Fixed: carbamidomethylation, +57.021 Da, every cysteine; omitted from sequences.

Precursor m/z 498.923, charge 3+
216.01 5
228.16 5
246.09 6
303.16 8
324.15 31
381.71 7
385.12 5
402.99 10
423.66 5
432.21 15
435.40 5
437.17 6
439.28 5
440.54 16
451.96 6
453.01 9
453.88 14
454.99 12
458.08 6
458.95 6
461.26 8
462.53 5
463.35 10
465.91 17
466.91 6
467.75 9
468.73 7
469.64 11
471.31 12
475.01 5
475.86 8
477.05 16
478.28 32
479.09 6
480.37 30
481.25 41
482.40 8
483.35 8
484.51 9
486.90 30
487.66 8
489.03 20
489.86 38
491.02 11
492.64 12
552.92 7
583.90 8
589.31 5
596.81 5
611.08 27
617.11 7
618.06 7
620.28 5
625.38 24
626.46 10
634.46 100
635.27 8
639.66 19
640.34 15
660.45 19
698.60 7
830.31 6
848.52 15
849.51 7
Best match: VKTQFEDSKEGAR
Match confidence: confident, 99%
Modified residues: none; Theoretical neutral mass: 1493.7474 Da; Share of listed intensity explained: 28%; Bonds covered: 8 of 12; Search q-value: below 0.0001; Organism: Canis lupus; Precursor neutral mass: 1493.747 Da; Order not shown by the fragments: Q4-E6, S8-K9, A12-R13
Assigned peaks:
| m/z | ion |
|---|---|
| 246.09 | y2 |
| 303.16 | y3 |
| 432.21 | y4 |
| 324.15 | y6^2 |
| 381.71 | y7^2 |
| 583.90 | y10^2 |
| 634.46 | y11^2 |
| 698.60 | y12^2 |
| 848.52 | b7 |
| 596.81 | b10^2 |
| 439.28 | b4-18 |
| 625.38 | b11^2 or y11-18^2 |
| 849.51 | b7 iso1 |

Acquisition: Origin (species): Canis lupus familiaris. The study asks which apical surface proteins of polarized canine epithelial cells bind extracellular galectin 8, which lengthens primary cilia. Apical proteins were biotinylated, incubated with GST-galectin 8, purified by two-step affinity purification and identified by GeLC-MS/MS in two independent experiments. Recorded for this sample: treatment: GST-galectin 8 pull-down; extract: apical biotinylation and two-step affinity purification. Enzyme used for proteolysis: trypsin. These are CID spectra acquired on LTQ Orbitrap Elite. Fragments were measured at unit resolution, so match them within 0.5 m/z.